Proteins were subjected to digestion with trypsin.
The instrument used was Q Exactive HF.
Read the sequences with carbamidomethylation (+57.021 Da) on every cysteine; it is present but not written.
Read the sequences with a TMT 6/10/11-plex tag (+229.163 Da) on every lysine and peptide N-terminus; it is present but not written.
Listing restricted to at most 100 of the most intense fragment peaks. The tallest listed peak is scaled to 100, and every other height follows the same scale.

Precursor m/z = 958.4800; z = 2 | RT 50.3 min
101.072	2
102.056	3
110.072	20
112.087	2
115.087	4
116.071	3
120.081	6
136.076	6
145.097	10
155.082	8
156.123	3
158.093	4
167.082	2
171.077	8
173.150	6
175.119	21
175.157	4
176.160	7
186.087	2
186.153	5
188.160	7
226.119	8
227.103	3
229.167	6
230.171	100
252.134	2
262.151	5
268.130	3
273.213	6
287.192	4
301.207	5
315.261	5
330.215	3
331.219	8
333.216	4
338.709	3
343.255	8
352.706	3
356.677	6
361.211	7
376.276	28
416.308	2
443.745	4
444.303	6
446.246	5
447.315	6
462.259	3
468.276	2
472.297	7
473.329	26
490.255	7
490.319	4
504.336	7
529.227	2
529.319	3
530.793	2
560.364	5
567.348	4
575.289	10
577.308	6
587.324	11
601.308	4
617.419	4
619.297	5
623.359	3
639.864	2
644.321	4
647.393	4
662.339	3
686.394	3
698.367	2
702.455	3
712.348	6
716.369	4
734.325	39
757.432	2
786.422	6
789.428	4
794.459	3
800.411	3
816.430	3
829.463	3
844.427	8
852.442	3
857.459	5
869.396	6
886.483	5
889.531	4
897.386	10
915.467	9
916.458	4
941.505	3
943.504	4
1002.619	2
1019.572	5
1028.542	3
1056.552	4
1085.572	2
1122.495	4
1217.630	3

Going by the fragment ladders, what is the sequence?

At charge 2+, a precursor m/z of 958.4800 gives a neutral mass of 1914.945 Da.

y ions, from the C-terminus, starting at water plus a proton (19.018):
y1 376.276: +357.258 = K(+229.16)
y2 473.329: +97.053 = P
y3 560.364: +87.035 = S
y4 647.393: +87.029 = S
y5 794.459: +147.066 = F
y7 1019.572: +225.113 = a gap that may be P + Q (this step gives no order)
From the end of the y ladder to the whole peptide (MH+): 896.38 = a stretch that the mass alone does not identify

The b series goes from the N-terminus, and its starting value is a proton (1.007):
b1 361.211: +360.204 = M with the terminal +229.16
b2 490.255: +129.044 = E
b3 619.297: +129.042 = E
b4 734.325: +115.028 = D
b5 897.386: +163.061 = Y
b7 1122.495: +225.109 = a gap that may be P + Q (this step gives no order)

Sequence with mass gaps: MEEDY<gap 225.109>FSSPK.

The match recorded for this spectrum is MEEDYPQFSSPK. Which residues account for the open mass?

225.109: PQ, 225.111 by calculation
Whole peptide: calculated 1914.944 Da, measured 1914.945.

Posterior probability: 99%
Assigned peaks: 376.276 (y1), 473.329 (y2), 560.364 (y3), 647.393 (y4), 794.459 (y5), 1019.572 (y7), 361.211 (b1), 490.255 (b2), 619.297 (b3), 734.325 (b4), 897.386 (b5), 1122.495 (b7), 333.216 (a1), 462.259 (a2), 869.396 (a5), 101.072 (Imm-Q), 102.056 (Imm-E), 120.081 (Imm-F), 136.076 (Imm-Y), 230.171 (tag ion)
Likely interfering peptide: IEDEQALGSQLQK/2 at m/z 959.04, with 472.297 (b2), 504.336 (y2), 587.324 (b3), 617.419 (y3), 716.369 (b4), 844.427 (b5), 889.531 (y6), 915.467 (b6), 1002.619 (y7), 1028.542 (b7), 1085.572 (b8)